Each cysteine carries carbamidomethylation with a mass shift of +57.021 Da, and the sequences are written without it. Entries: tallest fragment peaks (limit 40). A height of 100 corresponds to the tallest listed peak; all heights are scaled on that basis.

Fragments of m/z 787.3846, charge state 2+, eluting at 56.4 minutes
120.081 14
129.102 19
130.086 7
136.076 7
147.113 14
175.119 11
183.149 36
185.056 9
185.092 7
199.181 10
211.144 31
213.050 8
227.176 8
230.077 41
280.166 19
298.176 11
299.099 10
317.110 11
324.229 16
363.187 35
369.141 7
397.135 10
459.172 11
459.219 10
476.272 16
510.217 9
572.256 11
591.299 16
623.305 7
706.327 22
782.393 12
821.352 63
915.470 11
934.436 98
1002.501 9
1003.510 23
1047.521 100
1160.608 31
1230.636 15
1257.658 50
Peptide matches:
#1 DNSPLLLDDDISEK (confidence 99%)
PTMs: none | Elemental formula: C66H108N16O28 | Precursor error: +1.7 ppm | Bonds covered: 11 of 13 | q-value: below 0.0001 | Neutral mass: 1572.755 Da | Residues the ladder does not order: D1-N2, S12-E13
Fragment annotation:
| m/z | ion |
|---|---|
| 129.102 | y1-H2O |
| 130.086 | y1-NH3 |
| 147.113 | y1 |
| 183.149 | int. PL-CO |
| 185.092 | int. SP |
| 199.181 | int. LL-CO |
| 211.144 | int. PL |
| 213.050 | b2-NH3 |
| 227.176 | int. LL |
| 230.077 | b2 |
| 280.166 | int. SPL-H2O |
| 298.176 | int. SPL |
| 299.099 | b3-H2O |
| 317.110 | b3 |
| 324.229 | int. PLL |
| 363.187 | y3 |
| 397.135 | b4-NH3 |
| 459.172 | int. LDDD |
| 476.272 | y4 |
| 510.217 | b5-NH3 |
| 591.299 | y5 |
| 623.305 | b6-NH3 |
| 706.327 | y6 |
| 821.352 | y7 |
| 934.436 | y8 |
| 1047.521 | y9 |
| 1160.608 | y10 |
| 1257.658 | y11 |

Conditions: The sample was taken from Schistosoma mansoni. Conditions of this sample: material: esophageal fragment; time: adult, 45 days after mouse infection. Enzymatic digestion was performed using trypsin.